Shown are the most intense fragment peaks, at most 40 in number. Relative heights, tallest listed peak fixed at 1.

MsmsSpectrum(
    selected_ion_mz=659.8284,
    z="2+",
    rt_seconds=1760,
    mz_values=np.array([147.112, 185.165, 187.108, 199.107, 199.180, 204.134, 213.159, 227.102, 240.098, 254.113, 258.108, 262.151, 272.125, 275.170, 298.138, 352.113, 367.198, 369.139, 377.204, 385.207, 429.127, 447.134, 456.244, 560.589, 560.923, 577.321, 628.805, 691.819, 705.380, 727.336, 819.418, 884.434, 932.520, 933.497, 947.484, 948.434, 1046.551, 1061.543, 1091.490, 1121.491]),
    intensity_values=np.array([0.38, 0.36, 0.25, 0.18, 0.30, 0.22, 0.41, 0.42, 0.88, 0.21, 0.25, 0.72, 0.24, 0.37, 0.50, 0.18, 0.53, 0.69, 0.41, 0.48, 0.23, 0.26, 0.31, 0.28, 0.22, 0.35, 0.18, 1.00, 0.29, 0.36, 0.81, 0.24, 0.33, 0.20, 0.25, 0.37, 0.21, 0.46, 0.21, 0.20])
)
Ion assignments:
147.112 → y1
240.098 → b2-H2O
258.108 → b2
369.139 → b3-H2O
377.204 → y3
577.321 → y5
705.380 → y6
819.418 → y7
932.520 → y8
1061.543 → y9
Matches:
  EQELNQSITEK (99%)
Modifications: none
Formula: C54H91N15O23
Precursor error: +0.8 ppm
Cleavages seen: 7 of 10
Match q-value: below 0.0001
Source protein: Thyroid hormone receptor interactor 11 (TRIP11, A0A3Q1MQ84)
Species: Bos taurus
Measured neutral mass: 1317.642 Da

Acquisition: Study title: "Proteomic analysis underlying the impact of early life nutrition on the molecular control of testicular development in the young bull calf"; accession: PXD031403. organism=Bos taurus. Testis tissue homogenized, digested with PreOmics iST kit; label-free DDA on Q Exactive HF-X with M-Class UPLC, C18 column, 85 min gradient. Conditions of this sample: material: testes parenchyma. Protein digestion was performed with trypsin. The spectra were recorded with HCD fragmentation.